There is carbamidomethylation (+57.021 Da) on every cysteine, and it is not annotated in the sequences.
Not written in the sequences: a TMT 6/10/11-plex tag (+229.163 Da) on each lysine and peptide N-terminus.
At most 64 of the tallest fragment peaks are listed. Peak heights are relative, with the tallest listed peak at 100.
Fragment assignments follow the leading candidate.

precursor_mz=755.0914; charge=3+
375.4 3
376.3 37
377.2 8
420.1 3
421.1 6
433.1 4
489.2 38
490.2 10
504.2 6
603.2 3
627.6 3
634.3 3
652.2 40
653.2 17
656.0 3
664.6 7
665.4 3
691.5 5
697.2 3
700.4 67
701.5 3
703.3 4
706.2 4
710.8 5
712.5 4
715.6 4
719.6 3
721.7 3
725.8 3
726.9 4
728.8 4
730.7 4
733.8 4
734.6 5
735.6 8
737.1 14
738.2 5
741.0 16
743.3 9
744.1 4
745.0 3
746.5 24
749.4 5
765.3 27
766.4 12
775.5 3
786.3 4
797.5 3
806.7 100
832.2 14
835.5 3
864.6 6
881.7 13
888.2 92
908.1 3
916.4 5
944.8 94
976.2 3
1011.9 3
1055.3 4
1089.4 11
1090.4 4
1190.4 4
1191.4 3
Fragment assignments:
b13^2: 806.7
b15^2: 944.8
b14^2: 888.2
b11^2: 700.4
y3: 652.2
y2: 489.2
y1: 376.3
y4: 765.3
y3 isotope: 653.2
b12-18^2: 741.0
y4 isotope: 766.4
y2 isotope: 490.2
y1 isotope: 377.2
y5: 864.6
y3-18: 634.3
Leading candidate: LYSLEGYGTDAVIYIK (99%)
Mods: only the fixed ones; Chemical formula: C101[13C]8H169N19[15N]2O30; Calculated mass: 2262.2553 Da; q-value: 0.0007; Protein: [Pyruvate dehydrogenase (acetyl-transferring)] kinase isozyme 1, mitochondrial (Pdk1, Q8BFP9); Protein's organism: Mus musculus; Precursor neutral mass: 2262.252 Da

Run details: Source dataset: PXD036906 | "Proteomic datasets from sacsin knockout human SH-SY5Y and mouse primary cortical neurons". organism=Mus musculus. Digested with trypsin. Fragmentation used: CID. Fragment m/z values are accurate only to about 0.5.